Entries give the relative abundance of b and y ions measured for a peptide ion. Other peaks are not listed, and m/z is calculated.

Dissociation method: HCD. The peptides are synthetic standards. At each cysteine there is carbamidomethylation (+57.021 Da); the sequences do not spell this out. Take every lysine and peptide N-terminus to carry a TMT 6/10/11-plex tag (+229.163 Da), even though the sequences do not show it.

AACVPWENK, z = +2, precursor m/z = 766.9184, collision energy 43
[301.207,0.38] = b1 | [372.244,0.39] = b2 | [376.276,0.17] = y1 | [490.319,0.25] = y2 | [532.275,1.00] = b3 | [619.361,0.17] = y3 |
[631.344,0.28] = b4 | [805.441,0.07] = y4 | [902.493,0.41] = y5 | [914.476,0.02] = b6 | [1001.562,0.02] = y6 | [1043.518,0.01] = b7 |
[1232.630,0.01] = y8

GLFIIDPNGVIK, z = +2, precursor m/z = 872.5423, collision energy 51
[287.192,0.91] = b1 | [376.276,0.29] = y1 | [400.276,1.00] = b2 | [489.360,0.15] = y2 | [547.344,0.78] = b3 | [588.428,0.02] = y3 |
[645.450,0.03] = y4 | [660.428,0.18] = b4 | [759.493,0.02] = y5 | [773.512,0.02] = b5 | [856.545,0.03] = y6 | [888.539,0.07] = b6

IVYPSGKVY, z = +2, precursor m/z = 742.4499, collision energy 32
[343.254,0.47] = b1 | [440.260,0.04] = y6 2+ | [442.323,0.54] = b2 | [521.792,0.02] = y7 2+ | [602.379,0.22] = b7 2+ | [605.386,0.52] = b3 |
[638.407,0.08] = y3 | [651.913,0.27] = b8 2+ | [695.429,0.07] = y4 | [702.439,0.02] = b4 | [782.461,0.09] = y5 | [789.471,0.03] = b5 |
[846.492,0.02] = b6 | [879.514,1.00] = y6 | [1042.577,0.48] = y7 | [1141.646,0.49] = y8

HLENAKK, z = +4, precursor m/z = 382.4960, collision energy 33
[184.118,0.11] = b1 2+ | [240.660,0.05] = b2 2+ | [305.182,0.14] = b3 2+ | [362.203,0.09] = b4 2+ | [367.229,1.00] = b1 | [367.270,0.19] = y2 2+ |
[376.276,0.19] = y1 | [402.789,0.30] = y3 2+ | [459.810,0.81] = y4 2+ | [480.313,0.19] = b2 | [524.332,0.42] = y5 2+ | [580.874,0.05] = y6 2+ |
[609.356,0.04] = b3

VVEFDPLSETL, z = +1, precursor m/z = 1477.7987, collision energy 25
[329.239,0.06] = b1 | [428.307,0.07] = b2 | [557.350,0.10] = b3 | [659.361,0.07] = y6 | [704.418,0.11] = b4 | [819.445,1.00] = b5 |
[916.498,0.02] = b6 | [1029.582,0.11] = b7 | [1116.614,0.06] = b8 | [1149.567,0.02] = y10 | [1245.656,0.15] = b9 | [1346.704,0.10] = b10

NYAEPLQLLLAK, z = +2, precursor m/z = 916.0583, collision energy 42
[344.213,0.69] = b1 | [376.276,0.44] = y1 | [447.313,0.39] = y2 | [507.276,0.65] = b2 | [560.397,0.34] = y3 | [578.314,0.58] = b3 |
[673.481,0.22] = y4 | [707.356,1.00] = b4 | [786.565,0.15] = y5 | [804.409,0.11] = b5 | [914.624,0.07] = y6 | [917.493,0.22] = b6 |
[1045.552,0.24] = b7 | [1124.760,0.17] = y8 | [1158.636,0.08] = b8 | [1253.803,0.03] = y9 | [1271.720,0.05] = b9

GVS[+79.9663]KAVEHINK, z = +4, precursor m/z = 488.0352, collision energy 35
[287.192,0.01] = b1 | [302.205,0.03] = y3 2+ | [370.734,0.14] = y4 2+ | [376.276,0.25] = y1 | [386.260,0.02] = b2 | [435.256,0.03] = y5 2+ |
[449.579,0.13] = b8 3+ | [455.762,0.04] = b4 2+ | [466.294,0.05] = y8 3+ | [490.319,1.00] = y2 | [540.815,0.13] = b6 2+ | [603.403,0.31] = y3 |
[605.336,0.32] = b7 2+ | [673.865,0.09] = b8 2+ | [740.462,0.03] = y4

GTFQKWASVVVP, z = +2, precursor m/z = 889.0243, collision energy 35
[116.071,0.05] = y1 | [215.139,0.04] = y2 | [287.192,0.02] = b1 | [388.239,0.02] = b2 | [535.308,0.02] = b3 | [603.855,0.13] = b6 2+ |
[639.374,0.29] = b7 2+ | [663.366,0.03] = b4 | [682.890,0.93] = b8 2+ | [732.424,1.00] = b9 2+ | [781.958,0.99] = b10 2+ | [831.493,0.27] = b11 2+ |
[1020.624,0.02] = b5 | [1206.703,0.02] = b6 | [1277.741,0.02] = b7 | [1364.773,0.03] = b8 | [1463.841,0.01] = b9

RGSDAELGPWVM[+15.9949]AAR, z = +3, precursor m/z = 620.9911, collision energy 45
[175.119,0.38] = y1 | [193.639,0.02] = b1 2+ | [222.150,0.03] = b2 2+ | [246.156,0.07] = y2 | [265.666,0.05] = b3 2+ | [317.193,0.14] = y3 |
[323.180,1.00] = b4 2+ | [358.698,0.13] = b5 2+ | [386.271,0.08] = b1 | [423.219,0.44] = b6 2+ | [423.718,0.14] = y7 2+ | [464.229,0.05] = y4 |
[479.761,0.07] = b7 2+ | [508.272,0.26] = b8 2+ | [508.771,0.10] = y9 2+ | [530.325,0.05] = b3 | [556.799,0.07] = b9 2+ | [563.297,0.06] = y5 |
[645.352,0.48] = b4 | [649.838,0.03] = b10 2+ | [699.372,0.15] = b11 2+ | [716.389,0.13] = b5 | [749.376,0.05] = y6 | [845.431,0.30] = b6 |
[846.429,0.11] = y7 | [958.516,0.05] = b7 | [1015.537,0.13] = b8 | [1016.535,0.05] = y9

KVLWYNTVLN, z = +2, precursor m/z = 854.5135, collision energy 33
[133.061,0.05] = y1 | [246.145,0.09] = y2 | [574.865,0.15] = b5 2+ | [587.428,0.04] = b1 | [631.887,0.40] = b6 2+ | [682.411,1.00] = b7 2+ |
[686.497,0.05] = b2 | [731.945,0.46] = b8 2+ | [788.487,0.17] = b9 2+ | [799.581,0.07] = b3 | [985.660,0.06] = b4 | [1148.723,0.03] = b5 |
[1262.766,0.04] = b6 | [1363.814,0.03] = b7 | [1462.882,0.02] = b8

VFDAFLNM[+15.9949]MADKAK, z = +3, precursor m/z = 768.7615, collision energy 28
[329.239,0.40] = b1 | [402.789,1.00] = y3 2+ | [591.334,0.40] = b3 | [748.422,0.20] = y9 2+ | [857.475,0.40] = y11 2+

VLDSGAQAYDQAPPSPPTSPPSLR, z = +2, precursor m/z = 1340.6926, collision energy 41
[175.119,0.19] = y1 | [288.203,0.05] = y2 | [329.239,0.78] = b1 | [442.323,0.33] = b2 | [472.288,0.07] = y4 | [557.350,1.00] = b3 |
[569.341,0.51] = y5 | [616.835,0.02] = y12 2+ | [644.382,0.21] = b4 | [652.354,0.02] = y13 2+ | [656.373,0.13] = y6 | [701.403,0.33] = b5 |
[757.420,0.02] = y7 | [772.440,0.33] = b6 | [854.473,0.11] = y8 | [900.499,0.39] = b7 | [951.526,0.38] = y9 | [971.536,0.21] = b8 |
[1038.558,0.04] = y10 | [1134.599,0.06] = b9 | [1135.611,0.15] = y11 | [1232.663,0.40] = y12 | [1249.626,0.20] = b10 | [1303.700,0.07] = y13 |
[1377.685,0.08] = b11 | [1431.759,0.09] = y14 | [1448.722,0.03] = b12